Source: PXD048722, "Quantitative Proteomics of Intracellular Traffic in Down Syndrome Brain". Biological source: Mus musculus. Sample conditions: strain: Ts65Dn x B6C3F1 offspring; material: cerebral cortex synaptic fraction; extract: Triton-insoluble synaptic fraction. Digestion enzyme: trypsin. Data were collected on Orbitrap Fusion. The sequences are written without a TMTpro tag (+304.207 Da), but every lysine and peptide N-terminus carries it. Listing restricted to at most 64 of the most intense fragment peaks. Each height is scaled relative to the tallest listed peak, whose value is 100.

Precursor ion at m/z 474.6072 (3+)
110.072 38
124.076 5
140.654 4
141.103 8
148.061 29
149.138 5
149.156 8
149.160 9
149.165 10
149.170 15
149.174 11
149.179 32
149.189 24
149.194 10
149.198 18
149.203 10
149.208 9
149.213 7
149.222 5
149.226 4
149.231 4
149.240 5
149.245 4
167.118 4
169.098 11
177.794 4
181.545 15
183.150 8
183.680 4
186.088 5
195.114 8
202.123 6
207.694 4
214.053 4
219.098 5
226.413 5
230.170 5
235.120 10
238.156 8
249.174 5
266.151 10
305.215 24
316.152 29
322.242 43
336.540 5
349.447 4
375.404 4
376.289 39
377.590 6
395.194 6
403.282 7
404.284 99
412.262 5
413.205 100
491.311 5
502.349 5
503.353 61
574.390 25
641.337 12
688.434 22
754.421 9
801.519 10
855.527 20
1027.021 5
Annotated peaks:
148.06 → y1
219.10 → y2
316.15 → y3
413.21 → y4
404.28 → b1
503.35 → b2
574.39 → b3
688.43 → b4
801.52 → b5
395.19 → y4-H2O
855.53 → b6-NH3
376.29 → a1
141.10 → PA-CO internal
167.12 → PP-CO internal
169.10 → PA internal
186.09 → AN internal
195.11 → PP internal
235.12 → HP internal
266.15 → PPA internal
110.07 → imm H
305.22 → intact tag
Potential peptides:
- VVANLAHPPAE: 99%
Chemical formula: C58[13C]7H105N15[15N]2O18 | Matched intensity: 60% | Cleavages seen: 9 of 10 | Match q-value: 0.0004 | Protein match: Protein-tyrosine kinase 2-beta (Ptk2b, Q9QVP9) | Residues: 999-1009 | Taxon: Mus musculus | Neutral mass: 1420.800 Da | Order not shown by the fragments: A6-H7